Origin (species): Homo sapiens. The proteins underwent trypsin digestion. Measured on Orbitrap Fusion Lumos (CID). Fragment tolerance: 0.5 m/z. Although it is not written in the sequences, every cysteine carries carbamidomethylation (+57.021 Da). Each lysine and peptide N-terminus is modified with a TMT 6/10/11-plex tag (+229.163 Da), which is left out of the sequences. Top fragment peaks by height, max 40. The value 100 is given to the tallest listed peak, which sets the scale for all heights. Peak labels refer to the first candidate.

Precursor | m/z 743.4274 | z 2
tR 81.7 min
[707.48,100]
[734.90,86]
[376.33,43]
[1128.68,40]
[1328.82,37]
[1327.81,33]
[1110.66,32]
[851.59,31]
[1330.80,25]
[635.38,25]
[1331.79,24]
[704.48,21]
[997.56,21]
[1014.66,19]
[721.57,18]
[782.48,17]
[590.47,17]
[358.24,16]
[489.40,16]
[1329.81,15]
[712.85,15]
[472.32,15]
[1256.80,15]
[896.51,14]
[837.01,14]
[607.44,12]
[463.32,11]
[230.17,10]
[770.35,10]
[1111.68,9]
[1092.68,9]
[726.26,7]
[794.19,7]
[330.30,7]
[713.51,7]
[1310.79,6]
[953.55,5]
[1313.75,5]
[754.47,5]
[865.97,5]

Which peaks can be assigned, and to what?
376.33 = y1 +K, 489.40 = y2 +I, 590.47 = y3 +T, 704.48 = y4 +N, 851.59 = y5 +F, 1014.66 = y6 +Y, 1128.68 = y7 +N, 358.24 = b1 +Q, 472.32 = b2 +N, 635.38 = b3 +Y, 782.48 = b4 +F, 896.51 = b5 +N, 997.56 = b6 +T, 1110.66 = b7 +I, 1092.68 = b7-18, 330.30 = a1, 607.44 = a3, 754.47 = a4, 734.90 = p-18^2

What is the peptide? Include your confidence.
QNYFNTIK
Certainty: 99%

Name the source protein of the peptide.
Alpha-1,3-mannosyl-glycoprotein 4-beta-N-acetylglucosaminyltransferase A (MGAT4A, Q9UM21), residues 267 to 274.

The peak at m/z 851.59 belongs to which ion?
The ion y5 accounts for m/z 851.59: the last 5 residues (FNTIK), charge 1+.

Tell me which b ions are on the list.
b1, b2, b3, b4, b5, b6 and b7.